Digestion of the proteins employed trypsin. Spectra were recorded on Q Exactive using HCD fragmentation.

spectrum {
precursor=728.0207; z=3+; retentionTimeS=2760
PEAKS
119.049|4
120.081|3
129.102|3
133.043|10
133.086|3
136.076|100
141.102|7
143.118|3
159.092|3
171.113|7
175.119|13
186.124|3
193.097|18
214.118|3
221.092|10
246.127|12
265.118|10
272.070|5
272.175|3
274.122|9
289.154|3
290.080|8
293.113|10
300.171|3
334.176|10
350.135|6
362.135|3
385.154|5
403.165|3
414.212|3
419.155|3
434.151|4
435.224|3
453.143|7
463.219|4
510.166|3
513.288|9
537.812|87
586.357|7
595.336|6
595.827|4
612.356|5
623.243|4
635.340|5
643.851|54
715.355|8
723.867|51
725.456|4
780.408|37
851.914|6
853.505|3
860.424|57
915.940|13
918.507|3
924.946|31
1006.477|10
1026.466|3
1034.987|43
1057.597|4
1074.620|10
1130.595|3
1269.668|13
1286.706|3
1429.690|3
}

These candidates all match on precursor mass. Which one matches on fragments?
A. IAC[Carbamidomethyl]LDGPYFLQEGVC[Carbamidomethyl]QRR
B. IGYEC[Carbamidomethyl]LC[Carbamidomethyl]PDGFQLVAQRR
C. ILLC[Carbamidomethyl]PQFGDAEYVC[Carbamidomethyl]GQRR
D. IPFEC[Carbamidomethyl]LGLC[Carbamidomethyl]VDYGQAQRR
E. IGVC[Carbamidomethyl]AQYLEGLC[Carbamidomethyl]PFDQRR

B

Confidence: very strong
Peak identities:
mz,ion
120.081,Imm-F
133.043,Imm-C(cam)
136.076,Imm-Y
143.118,a2
171.113,b2
175.119,y1
193.097,int. GY-CO
221.092,int. GY
246.127,int. C[Carbamidomethyl]L-CO
265.118,int. YE-CO
272.070,int. EC[Carbamidomethyl]-H2O
274.122,int. C[Carbamidomethyl]L
290.080,int. EC[Carbamidomethyl]
293.113,int. YE
334.176,b3
350.135,int. GYE
385.154,int. EC[Carbamidomethyl]L-H2O
403.165,int. EC[Carbamidomethyl]L
434.151,int. C[Carbamidomethyl]LC[Carbamidomethyl]
435.224,a4
453.143,int. YEC[Carbamidomethyl]
463.219,b4
510.166,int. GYEC[Carbamidomethyl]
513.288,y4-NH3
537.812,y9 2+
612.356,y5-NH3
623.243,b5
635.340,y11-NH3 2+
643.851,y11 2+
715.355,y12-NH3 2+
723.867,y12 2+
780.408,y13 2+
851.914,y14-NH3 2+
853.505,y7-NH3
860.424,y14 2+
915.940,y15-H2O 2+
924.946,y15 2+
1006.477,y16 2+
1026.466,y17-NH3 2+
1034.987,y17 2+
1057.597,y9-NH3
1074.620,y9
1269.668,y11-NH3
1286.706,y11
1429.690,y12-NH3